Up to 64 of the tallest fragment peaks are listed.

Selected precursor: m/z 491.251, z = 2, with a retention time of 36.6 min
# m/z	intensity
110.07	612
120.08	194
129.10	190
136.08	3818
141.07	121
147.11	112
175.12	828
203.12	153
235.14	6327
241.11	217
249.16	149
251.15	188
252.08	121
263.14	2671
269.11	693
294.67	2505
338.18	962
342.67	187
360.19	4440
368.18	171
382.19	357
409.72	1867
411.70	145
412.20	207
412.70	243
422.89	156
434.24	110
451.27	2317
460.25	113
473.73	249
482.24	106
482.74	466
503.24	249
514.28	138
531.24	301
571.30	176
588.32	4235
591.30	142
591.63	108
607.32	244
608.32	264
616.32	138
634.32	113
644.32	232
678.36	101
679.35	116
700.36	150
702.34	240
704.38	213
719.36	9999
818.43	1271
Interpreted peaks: y1 at 175.12; y2 at 338.18; y3 at 451.27; y4 at 588.32; y4++ at 294.67; y5 at 719.36; y5++ at 360.19; y6 at 818.43; y6++ at 409.72; b2 at 263.14; b4 at 531.24; b5 at 644.32; y3-NH3 at 434.24; y4-NH3 at 571.30; y5-NH3 at 702.34; a2 at 235.14; a4 at 503.24; a5 at 616.32; precursor-NH3++ at 482.74; MH-CO internal at 241.11; HL internal at 251.15; MH internal at 269.11; VMH internal at 368.18; MHL internal at 382.19; imm H at 110.07; imm Y at 136.08
Proposed peptide: YVMHLYR [99%]
Monoisotopic mass: 980.4902 Da; Bond coverage: 6 of 6; Measured neutral mass: 980.487 Da

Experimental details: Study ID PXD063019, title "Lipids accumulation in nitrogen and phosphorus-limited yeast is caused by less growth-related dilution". The study covers Yarrowia lipolytica and Rhodotorula toruloides. The sample: strain: IFO0880; material: cells; method: label-free data-dependent acquisition, Orbitrap Fusion Lumos. The digest was prepared with trypsin. How were the ions fragmented? By HCD.